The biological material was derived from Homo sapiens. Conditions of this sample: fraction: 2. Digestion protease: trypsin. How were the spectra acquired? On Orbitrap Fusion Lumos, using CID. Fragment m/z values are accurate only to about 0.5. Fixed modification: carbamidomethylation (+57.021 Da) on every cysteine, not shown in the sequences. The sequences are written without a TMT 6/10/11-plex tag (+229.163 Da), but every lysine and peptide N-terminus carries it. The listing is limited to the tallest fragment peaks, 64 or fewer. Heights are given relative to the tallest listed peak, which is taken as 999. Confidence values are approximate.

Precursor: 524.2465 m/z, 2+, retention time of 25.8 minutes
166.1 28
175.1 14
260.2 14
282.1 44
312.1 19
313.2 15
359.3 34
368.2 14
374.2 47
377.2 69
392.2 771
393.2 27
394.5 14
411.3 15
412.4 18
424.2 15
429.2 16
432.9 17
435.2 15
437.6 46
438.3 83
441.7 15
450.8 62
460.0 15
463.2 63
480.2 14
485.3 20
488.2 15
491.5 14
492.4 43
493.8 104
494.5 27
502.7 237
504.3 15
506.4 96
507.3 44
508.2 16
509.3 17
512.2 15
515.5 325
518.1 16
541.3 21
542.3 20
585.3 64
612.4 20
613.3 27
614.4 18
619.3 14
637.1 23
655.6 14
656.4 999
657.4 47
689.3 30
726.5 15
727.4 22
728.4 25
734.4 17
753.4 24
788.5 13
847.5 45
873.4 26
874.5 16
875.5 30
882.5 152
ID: EPEAPEM(ox) (prob. 95%)
Modifications: oxidation on M7 | Elemental formula: C41[13C]4H71N8[15N]O17S | Monoisotopic mass: 1046.4793 Da | Explained intensity: 64% | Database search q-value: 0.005 | From protein: Septin-9 (SEPTIN9, Q9UHD8)
Interpreted peaks: y1+ at 166.1 | b1+ at 359.3 | y3-H2O+ at 374.2 | y3+ at 392.2 | y3+ iso1 at 393.2 | b2-H2O+ at 438.3 | y4+ at 463.2 | parent-H2O++ at 515.5 | b3+ at 585.3 | b4+ at 656.4 | b4+ iso1 at 657.4 | y6+ at 689.3 | b5+ at 753.4 | b6+ at 882.5